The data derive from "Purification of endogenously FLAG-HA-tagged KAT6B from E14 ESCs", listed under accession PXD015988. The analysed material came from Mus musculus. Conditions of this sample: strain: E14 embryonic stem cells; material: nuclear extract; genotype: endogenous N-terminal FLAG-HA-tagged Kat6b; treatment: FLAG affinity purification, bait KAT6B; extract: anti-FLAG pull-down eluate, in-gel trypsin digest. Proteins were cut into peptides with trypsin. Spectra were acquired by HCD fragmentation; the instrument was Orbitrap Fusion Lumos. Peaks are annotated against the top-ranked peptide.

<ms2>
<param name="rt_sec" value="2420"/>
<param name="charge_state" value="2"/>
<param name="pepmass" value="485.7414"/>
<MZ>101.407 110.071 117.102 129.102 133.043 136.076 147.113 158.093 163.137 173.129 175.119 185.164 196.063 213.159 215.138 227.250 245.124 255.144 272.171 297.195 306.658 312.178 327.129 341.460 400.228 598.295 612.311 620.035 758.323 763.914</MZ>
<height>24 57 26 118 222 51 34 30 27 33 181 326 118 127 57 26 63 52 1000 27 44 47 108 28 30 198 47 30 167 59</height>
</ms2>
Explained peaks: imm C(cam) at 133.043, y1-NH3 at 158.093, y1 at 175.119, a2 at 185.164, b2 at 213.159, y2-NH3 at 255.144, y2 at 272.171, internal PND at 327.129, y5 at 598.295, y6 at 758.323
Peptide matches:
1. IVC[+57.0215]PNDPR: very strong, 99%
Elemental formula: C40H67N13O13S | Calculated monoisotopic mass: 969.4702 Da | Mass error: -2.0 ppm | Matched intensity: 72% | Protein: Nucleolar protein 8 (Nol8, Q3UHX0) | Organism: Mus musculus | Residues whose order the peaks leave open: I1-V2, P4-D6